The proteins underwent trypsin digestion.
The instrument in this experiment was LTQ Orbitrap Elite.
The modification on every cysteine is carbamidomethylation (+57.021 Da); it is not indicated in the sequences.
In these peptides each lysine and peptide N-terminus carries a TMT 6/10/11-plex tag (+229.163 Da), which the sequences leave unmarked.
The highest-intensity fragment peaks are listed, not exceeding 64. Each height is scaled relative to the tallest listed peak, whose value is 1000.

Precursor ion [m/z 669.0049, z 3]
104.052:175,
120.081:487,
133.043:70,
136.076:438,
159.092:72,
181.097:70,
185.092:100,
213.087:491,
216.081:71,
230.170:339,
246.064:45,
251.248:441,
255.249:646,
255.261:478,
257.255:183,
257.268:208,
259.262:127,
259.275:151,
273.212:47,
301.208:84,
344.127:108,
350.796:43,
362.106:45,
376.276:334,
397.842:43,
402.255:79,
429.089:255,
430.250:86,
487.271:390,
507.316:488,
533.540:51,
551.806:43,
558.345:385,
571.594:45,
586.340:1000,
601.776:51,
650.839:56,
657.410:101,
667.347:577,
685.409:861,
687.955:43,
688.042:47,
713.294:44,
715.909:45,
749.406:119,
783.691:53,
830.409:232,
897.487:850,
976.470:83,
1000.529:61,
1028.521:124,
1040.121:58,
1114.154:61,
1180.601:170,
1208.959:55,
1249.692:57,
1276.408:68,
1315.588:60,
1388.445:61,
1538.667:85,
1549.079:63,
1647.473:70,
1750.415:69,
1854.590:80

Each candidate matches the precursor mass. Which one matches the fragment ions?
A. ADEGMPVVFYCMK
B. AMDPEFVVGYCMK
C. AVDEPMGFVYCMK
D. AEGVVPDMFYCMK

D (AEGVVPDMFYCMK).

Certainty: very strong, 99%
Labelled peaks: y1 376.276 | y2 507.316 | y3 667.347 | y4 830.409 | b1 301.208 | b2 430.250 | b3 487.271 | b4 586.340 | b5 685.409 | b7 897.487 | b8 1028.521 | a1 273.212 | a2 402.255 | a4 558.345 | a5 657.410 | a8 1000.529 | int(PD-CO) 185.092 | int(PD) 213.087 | int(PDM) 344.127 | immonium M 104.052 | immonium F 120.081 | immonium C(cam) 133.043 | immonium Y 136.076 | whole tag 230.170